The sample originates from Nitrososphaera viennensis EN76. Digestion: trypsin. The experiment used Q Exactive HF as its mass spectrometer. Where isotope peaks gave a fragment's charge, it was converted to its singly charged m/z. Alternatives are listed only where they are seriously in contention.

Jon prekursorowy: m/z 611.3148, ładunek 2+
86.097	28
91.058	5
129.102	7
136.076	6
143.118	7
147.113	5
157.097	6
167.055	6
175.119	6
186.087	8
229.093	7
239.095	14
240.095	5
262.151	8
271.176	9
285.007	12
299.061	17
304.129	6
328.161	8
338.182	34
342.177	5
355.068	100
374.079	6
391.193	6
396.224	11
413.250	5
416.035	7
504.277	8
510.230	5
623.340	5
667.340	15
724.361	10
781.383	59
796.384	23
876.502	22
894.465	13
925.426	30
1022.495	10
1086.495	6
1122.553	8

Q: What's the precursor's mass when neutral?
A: M = (m/z − 1.00728) × 2 = 1220.615 Da.

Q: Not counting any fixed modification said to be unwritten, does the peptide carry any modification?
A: Nope.

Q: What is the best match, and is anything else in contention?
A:
1. VGGNLGITGDYR [99%]

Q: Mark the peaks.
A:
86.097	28 imm(L/I)
91.058	5 ?
129.102	7 a2
136.076	6 imm(Y)
143.118	7 ?
147.113	5 ?
157.097	6 b2
167.055	6 ?
175.119	6 y1
186.087	8 ?
229.093	7 int. GGN
239.095	14 ?
240.095	5 ?
262.151	8 ?
271.176	9 ?
285.007	12 ?
299.061	17 ?
304.129	6 ?
328.161	8 b4
338.182	34 y2
342.177	5 int. GGNL
355.068	100 ?
374.079	6 ?
391.193	6 y7^2
396.224	11 ?
413.250	5 ?
416.035	7 ?
504.277	8 ?
510.230	5 y4
623.340	5 ?
667.340	15 ?
724.361	10 y6
781.383	59 y7
796.384	23 ?
876.502	22 ?
894.465	13 y8
925.426	30 ?
1022.495	10 ?
1086.495	6 ?
1122.553	8 y11

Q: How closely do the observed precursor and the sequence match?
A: m/z calculated: 611.3148. Resulting error: +0.1 ppm.